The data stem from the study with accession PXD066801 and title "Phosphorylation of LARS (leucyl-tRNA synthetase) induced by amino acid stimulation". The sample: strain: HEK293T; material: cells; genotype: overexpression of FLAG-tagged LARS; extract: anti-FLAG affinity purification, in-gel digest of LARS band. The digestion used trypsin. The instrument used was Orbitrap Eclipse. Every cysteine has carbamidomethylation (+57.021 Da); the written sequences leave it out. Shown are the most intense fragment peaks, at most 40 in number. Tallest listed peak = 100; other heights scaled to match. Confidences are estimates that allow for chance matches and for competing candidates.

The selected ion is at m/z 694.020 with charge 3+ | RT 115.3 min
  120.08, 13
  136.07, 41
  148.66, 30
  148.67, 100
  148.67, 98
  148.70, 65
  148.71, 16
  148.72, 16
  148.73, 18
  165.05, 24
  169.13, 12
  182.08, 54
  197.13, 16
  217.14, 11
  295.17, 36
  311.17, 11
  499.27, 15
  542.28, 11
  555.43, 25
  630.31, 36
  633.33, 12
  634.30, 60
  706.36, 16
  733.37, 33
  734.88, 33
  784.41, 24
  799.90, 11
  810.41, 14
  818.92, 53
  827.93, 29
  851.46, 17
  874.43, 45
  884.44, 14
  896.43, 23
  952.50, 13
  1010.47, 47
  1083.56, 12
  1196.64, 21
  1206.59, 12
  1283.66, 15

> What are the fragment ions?
136.07 -> Y immonium | 182.08 -> y1 | 295.17 -> y2 | 542.28 -> b9^2+ | 633.33 -> b11-H2O^2+ | 706.36 -> b12^2+ | 734.88 -> b13^2+ | 784.41 -> b14^2+ | 818.92 -> b15-H2O^2+ | 827.93 -> b15^2+ | 851.46 -> b7 | 884.44 -> b16-H2O^2+ | 952.50 -> b8 | 1083.56 -> b9 | 1196.64 -> b10 | 1283.66 -> b11

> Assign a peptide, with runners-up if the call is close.
TEHKLEITMLSQGVSMLY, 0.99

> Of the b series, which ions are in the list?
b7, b8, b9, b10, b11, b12, b13, b14 and b15.

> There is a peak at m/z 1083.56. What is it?
m/z 1083.56 = b9; the first 9 residues (TEHKLEITM), charge 1+.